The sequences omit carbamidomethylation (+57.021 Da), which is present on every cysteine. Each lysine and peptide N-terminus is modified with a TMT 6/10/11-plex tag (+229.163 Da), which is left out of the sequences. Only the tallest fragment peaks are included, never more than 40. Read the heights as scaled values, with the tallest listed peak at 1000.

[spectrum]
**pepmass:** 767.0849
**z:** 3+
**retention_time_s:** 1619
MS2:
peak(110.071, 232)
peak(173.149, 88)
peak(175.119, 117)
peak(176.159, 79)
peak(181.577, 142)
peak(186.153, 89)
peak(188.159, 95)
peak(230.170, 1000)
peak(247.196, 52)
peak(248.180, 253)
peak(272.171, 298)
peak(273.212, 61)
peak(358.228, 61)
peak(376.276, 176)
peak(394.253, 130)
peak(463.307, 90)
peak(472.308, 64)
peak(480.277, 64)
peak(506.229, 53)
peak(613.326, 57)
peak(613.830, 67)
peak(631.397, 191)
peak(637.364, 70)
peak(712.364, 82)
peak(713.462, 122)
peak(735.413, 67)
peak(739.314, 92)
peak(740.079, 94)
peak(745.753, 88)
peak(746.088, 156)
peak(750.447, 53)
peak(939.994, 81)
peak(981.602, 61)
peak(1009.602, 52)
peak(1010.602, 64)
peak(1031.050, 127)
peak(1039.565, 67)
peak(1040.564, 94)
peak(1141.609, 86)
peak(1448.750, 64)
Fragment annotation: 376.28 (y1); 463.31 (y2); 631.40 (y4); 394.25 (y5++); 480.28 (y7++); 613.33 (y9++); 358.23 (b1); 1009.60 (b7-CH4SO); 110.07 (imm H); 230.17 (cleaved tag); 613.83 (y9++ isotope); 1010.60 (b7-CH4SO isotope)
Shortlist:
1. QRGM[+15.9949]IIEHEGDRPASK selected as M+1 | strong, 90%
Mods: oxidation on M4 | Molecular formula: C91[13C]8H166N28[15N]2O30S | Intensity explained: 44% | Precursor neutral mass: 2298.233 Da (M+1 peak) | Stretches of unproven order: R2-E7, H8-E9, G10-D11, P13-A14

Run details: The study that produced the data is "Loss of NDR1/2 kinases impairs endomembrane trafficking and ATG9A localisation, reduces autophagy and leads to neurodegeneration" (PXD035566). Species of origin: Mus musculus. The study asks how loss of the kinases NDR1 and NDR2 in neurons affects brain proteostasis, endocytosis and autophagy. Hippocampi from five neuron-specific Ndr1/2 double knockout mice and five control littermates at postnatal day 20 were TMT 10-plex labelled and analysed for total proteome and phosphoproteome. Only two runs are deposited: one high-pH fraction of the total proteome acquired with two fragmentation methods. Hippocampus lysis, trypsin digestion, TMT 10-plex labelling, pooling, C18 cleanup, sequential TiO2/Fe-NTA phosphoenrichment (flow-through for total proteome), high-pH reversed-phase fractionation; DDA on Orbitrap Eclipse with HCD MS2 or SPS MS3. Recorded for this sample: strain: C57BL/6J background; material: hippocampus; time: postnatal day 20; extract: total proteome (phospho-enrichment flow-through), high-pH reversed-phase fraction; tmt mix: 5 control and 5 Ndr1/2 double knockout hippocampi; fraction: high-pH fraction 4. Peptides were produced with trypsin as the protease. Which instrument and fragmentation? Orbitrap Eclipse and HCD.